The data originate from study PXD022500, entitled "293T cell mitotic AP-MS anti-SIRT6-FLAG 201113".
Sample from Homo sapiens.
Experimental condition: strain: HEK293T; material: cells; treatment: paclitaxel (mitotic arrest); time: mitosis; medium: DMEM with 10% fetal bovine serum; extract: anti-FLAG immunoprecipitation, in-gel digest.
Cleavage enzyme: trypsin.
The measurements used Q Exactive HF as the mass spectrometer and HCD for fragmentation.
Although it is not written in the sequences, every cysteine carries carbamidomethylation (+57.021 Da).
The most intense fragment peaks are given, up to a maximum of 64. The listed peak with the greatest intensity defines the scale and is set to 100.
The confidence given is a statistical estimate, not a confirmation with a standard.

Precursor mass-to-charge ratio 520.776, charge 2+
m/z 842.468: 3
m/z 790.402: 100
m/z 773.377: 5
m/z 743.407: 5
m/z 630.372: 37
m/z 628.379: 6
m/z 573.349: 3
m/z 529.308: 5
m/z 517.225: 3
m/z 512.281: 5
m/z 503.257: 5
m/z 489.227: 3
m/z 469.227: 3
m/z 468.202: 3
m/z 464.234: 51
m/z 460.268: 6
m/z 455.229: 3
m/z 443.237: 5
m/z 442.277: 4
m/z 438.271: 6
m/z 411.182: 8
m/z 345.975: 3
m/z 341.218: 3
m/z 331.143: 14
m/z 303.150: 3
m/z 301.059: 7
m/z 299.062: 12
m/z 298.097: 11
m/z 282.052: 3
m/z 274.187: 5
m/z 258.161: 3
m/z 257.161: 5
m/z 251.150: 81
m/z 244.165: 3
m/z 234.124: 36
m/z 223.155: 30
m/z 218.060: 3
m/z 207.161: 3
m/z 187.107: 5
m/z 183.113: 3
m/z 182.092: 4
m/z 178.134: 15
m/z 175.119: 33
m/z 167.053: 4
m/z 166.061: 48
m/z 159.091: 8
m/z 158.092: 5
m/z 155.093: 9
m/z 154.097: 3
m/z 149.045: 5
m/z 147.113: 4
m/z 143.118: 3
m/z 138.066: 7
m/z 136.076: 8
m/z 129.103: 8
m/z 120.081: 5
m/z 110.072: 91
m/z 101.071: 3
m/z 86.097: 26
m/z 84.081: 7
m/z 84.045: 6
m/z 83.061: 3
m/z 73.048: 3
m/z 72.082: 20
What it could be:
  LHCGLWVR (0.99)
Modified residues: only the fixed ones
Chemical formula: C47H73N15O10S
Monoisotopic mass: 1039.5386 Da
Explained intensity: 67%
Backbone bonds with an ion: 7 of 7
Protein: Large ribosomal subunit protein bL35m (MRPL35, Q9NZE8)
Location: 117-124
Taxon: Homo sapiens
Precursor neutral mass: 1039.537 Da
Order taken from the database: none
Fragment ions:
imm(V)	72.082
imm(L/I)	86.097
imm(H)	110.072
y1-17	158.092
imm(W)	159.091
y1	175.119
int. CG	218.060
a2	223.155
b2	251.150
y2-17	257.161
y2	274.187
int. HC	298.097
int. CGL	331.143
b3	411.182
y3-17	443.237
y3	460.268
y7(2+)	464.234
b4	468.202
int. CGLW	517.225
y4	573.349
y5	630.372
y6-17	773.377
y6	790.402